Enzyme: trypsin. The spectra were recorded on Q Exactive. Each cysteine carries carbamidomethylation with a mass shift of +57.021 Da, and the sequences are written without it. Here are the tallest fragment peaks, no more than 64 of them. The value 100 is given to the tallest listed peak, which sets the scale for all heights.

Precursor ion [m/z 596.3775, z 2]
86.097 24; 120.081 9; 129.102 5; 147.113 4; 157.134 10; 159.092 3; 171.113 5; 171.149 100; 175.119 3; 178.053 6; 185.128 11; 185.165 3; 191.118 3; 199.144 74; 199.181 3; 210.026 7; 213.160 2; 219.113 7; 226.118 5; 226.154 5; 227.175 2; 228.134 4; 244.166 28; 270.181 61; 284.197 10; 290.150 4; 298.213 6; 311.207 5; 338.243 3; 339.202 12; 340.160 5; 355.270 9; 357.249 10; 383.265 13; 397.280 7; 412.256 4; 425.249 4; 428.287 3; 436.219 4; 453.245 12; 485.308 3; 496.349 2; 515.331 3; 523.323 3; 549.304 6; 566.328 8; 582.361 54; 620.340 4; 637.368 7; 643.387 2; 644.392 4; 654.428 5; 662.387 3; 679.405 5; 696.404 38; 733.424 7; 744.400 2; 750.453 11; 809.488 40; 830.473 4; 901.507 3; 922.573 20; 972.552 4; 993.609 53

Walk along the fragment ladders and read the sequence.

At charge 2+, a precursor m/z of 596.3775 gives a neutral mass of 1190.740 Da.

y series, C-terminal residue first, counted from water plus a proton (19.018):
y1 147.113: +128.095 = K
y2 244.166: +97.053 = P
y3 357.249: +113.083 = L/I
y4 428.287: +71.038 = A
y5 485.308: +57.021 = G
y6 582.361: +97.053 = P
y7 696.404: +114.043 = N
y8 809.488: +113.084 = L/I
y9 922.573: +113.085 = L/I
y10 993.609: +71.036 = A
Final y -> MH+: 198.14 = perhaps V + V

b ions: N-terminus first, starting mass one proton (1.007):
b2 199.144: +198.137 = perhaps V + V
b3 270.181: +71.037 = A
b4 383.265: +113.084 = L/I
b5 496.349: +113.084 = L/I

Reading, N- to C-terminus: [gap 198.137]ALLNPGALPK (unresolved stretches are given as masses). Any L could be I.

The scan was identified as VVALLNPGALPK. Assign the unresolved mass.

- VV: calculated 198.137, observed 198.137
Peptide mass: 1190.739 Da (calculated).

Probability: 99%
Peaks accounted for: imm L/I (86.10), y1-H2O (129.10), y1 (147.11), internal AL-CO (157.13), internal VA (171.11), a2 (171.15), internal AL (185.13), b2 (199.14), internal LL-CO (199.18), internal PGA (226.12), y2-H2O (226.15), internal LL (227.18), internal LN (228.13), y2 (244.17), b3 (270.18), internal VAL (284.20), internal ALL (298.21), internal PGAL (339.20), internal NPGA (340.16), a4 (355.27), y3 (357.25), b4 (383.27), internal VALL (397.28), internal ALLN (412.26), y4 (428.29), y5 (485.31), b5 (496.35), y6 (582.36), y7 (696.40), y8 (809.49), y9 (922.57), y10 (993.61)